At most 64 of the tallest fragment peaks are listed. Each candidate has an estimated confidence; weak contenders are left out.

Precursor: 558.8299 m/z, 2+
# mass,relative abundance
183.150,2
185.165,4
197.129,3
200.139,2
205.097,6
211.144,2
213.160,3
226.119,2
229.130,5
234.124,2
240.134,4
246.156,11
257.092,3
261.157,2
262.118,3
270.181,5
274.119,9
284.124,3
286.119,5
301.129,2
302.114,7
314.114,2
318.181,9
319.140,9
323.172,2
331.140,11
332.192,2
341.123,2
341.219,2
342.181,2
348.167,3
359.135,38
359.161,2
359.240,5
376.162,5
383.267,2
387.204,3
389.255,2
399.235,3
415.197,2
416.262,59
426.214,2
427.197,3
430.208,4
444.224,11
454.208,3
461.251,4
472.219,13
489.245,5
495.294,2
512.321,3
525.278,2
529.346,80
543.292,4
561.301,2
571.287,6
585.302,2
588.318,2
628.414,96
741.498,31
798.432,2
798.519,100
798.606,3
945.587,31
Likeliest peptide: GNFGLVLGIAR
ID confidence: secure
Mods: none
Chemical formula: C51H85N15O13
Calculated monoisotopic mass: 1115.6451 Da
Share of listed intensity explained: 84%
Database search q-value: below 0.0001
Source protein: Hydrolase, haloacid dehalogenase-like family (CT1315, Q8KCU5)
Position in protein: 208-218
Neutral mass: 1115.645 Da
Fragment annotation: 185.165 (int. LV-28), 205.097 (int. FG), 213.160 (int. LV), 229.130 (y2-17), 234.124 (int. NF-28), 246.156 (y2), 262.118 (int. NF), 270.181 (int. GLV), 301.129 (b3-18), 302.114 (b3-17), 318.181 (int. FGL), 319.140 (b3), 348.167 (a4), 359.135 (b4-17), 359.240 (y3), 376.162 (b4), 383.267 (int. GLVL), 399.235 (y4-17), 416.262 (y4), 461.251 (a5), 472.219 (b5-17), 489.245 (b5), 512.321 (y5-17), 529.346 (y5), 571.287 (b6-17), 588.318 (b6), 628.414 (y6), 741.498 (y7), 798.519 (y8), 945.587 (y9)

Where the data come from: Sample species: Chlorobaculum tepidum TLS. Recorded for this sample: material: whole cell lysate; time: 40 hours post incubation. Digestion: trypsin. Frag. method: HCD.